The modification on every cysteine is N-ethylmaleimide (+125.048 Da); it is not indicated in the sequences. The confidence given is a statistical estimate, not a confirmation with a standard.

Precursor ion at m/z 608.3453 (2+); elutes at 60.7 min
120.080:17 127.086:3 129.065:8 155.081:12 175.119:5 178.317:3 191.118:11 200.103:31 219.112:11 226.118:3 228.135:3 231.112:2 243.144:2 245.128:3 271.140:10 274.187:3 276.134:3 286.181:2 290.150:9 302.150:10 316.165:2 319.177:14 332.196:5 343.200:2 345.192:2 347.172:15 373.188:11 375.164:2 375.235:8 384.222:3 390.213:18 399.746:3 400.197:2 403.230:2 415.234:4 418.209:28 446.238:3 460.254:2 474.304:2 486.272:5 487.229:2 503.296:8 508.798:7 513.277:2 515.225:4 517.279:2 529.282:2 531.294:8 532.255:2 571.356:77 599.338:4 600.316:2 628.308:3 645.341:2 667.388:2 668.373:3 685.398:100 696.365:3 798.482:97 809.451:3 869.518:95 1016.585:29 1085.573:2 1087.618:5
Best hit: GAAFAINPVTVR (confidence 99%)
Chemical formula: C55H90N16O15
Theoretical neutral mass: 1214.6772 Da
Taxon: Rhodotorula toruloides
Residues whose order the peaks leave open: G1-A2
Fragment assignments: 175.12: y1 +R; 274.19: y2 +V; 375.24: y3 +T; 474.30: y4 +V; 571.36: y5 +P; 685.40: y6 +N; 343.20: y6²⁺; 798.48: y7 +I; 399.75: y7²⁺; 869.52: y8 +A; 1016.59: y9 +F; 508.80: y9²⁺; 1087.62: y10 +A; 129.07: b2 +GA; 200.10: b3 +A; 347.17: b4 +F; 418.21: b5 +A; 531.29: b6 +I; 645.34: b7 +N; 667.39: y6-H2O; 668.37: y6-NH3; 400.20: b5-H2O; 513.28: b6-H2O; 628.31: b7-NH3; 319.18: a4; 390.21: a5; 503.30: a6; 599.34: precursor-H2O²⁺; 191.12: internal AF-CO; 219.11: internal AF; 228.14: internal IN; 290.15: internal AAF; 332.20: internal FAI; 446.24: internal FAIN; 120.08: immonium F

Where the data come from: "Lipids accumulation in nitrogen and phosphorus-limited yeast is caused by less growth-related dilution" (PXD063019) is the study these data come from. The study covers Yarrowia lipolytica and Rhodotorula toruloides. Sample details: strain: IFO0880; material: cells; method: label-free data-dependent acquisition, Orbitrap Fusion Lumos. The protease here was trypsin. Fragmented using HCD.